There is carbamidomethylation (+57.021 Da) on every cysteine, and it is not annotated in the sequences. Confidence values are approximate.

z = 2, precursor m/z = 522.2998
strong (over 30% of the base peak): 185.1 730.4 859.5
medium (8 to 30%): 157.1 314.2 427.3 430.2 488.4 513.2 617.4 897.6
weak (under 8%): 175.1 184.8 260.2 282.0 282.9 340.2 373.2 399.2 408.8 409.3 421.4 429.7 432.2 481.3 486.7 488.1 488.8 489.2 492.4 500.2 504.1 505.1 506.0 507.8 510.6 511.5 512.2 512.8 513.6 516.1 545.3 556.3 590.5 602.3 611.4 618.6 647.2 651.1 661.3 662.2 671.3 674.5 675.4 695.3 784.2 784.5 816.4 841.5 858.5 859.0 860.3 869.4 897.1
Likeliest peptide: ALELEDLIK
Estimated probability: 99%
Competing matches: none
PTMs: none
Molecular formula: C47H82N10O16
Calculated mass: 1042.5910 Da
Precursor error: -5.7 ppm
Share of listed intensity explained: 74%
Bonds covered: 7 of 8
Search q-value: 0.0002
Species: Prymnesium parvum
Measured neutral mass: 1042.585 Da
Residues whose order the peaks leave open: A1-L2
Interpreted peaks:
ion	m/z
a2	157.1
b2	185.1
y2	260.2
b3	314.2
y3	373.2
b4-H2O	409.3
b4	427.3
y7 2+	430.2
y4	488.4
p-H2O 2+	513.2
b5	556.3
y5	617.4
y5 M+1	618.6
y6	730.4
b7	784.5
y7-H2O	841.5
y7	859.5
b8	897.6

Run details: The specimen is from Prymnesium parvum. Sample conditions: strain: 12B1; material: lyophilized cell pellet; extract: tryptic peptides (urea/SDS lysate). Digested with trypsin. Fragmentation was carried out by CID, with Orbitrap Fusion as the instrument. Fragment tolerance: 0.5 m/z.